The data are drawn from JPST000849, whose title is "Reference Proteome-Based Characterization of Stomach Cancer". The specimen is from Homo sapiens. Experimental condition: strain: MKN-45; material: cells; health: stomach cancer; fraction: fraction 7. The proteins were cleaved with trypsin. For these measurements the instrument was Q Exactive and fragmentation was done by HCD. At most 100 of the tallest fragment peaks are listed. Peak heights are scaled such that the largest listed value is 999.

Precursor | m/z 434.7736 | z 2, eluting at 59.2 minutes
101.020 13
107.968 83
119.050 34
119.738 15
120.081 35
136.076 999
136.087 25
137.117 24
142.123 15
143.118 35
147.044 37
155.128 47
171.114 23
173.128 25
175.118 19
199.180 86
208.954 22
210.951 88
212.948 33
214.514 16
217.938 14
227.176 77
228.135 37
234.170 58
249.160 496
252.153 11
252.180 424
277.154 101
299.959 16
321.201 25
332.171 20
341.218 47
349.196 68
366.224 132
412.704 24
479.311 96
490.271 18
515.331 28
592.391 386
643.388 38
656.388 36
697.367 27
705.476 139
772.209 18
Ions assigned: immonium Y 136.08, a2 249.16, y2 252.18, y5 592.39, y6 705.48, y3 366.22, b2 277.15, y4 479.31, int LL-CO 199.18, int LL 227.18, y3-NH3 349.20, y2-H2O 234.17, int LLN 341.22, y1 155.13, int LN 228.14, y1-H2O 137.12
Best candidate: YLLLNPK(+8.01)
Confidence: 0.99
Lower-ranked matches: none in contention
Formula: C36[13C]6H69N7[15N]2O10 | Explained intensity: 80% | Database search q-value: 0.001 | Organism: Homo sapiens | Neutral mass: 867.533 Da | Order taken from the database: none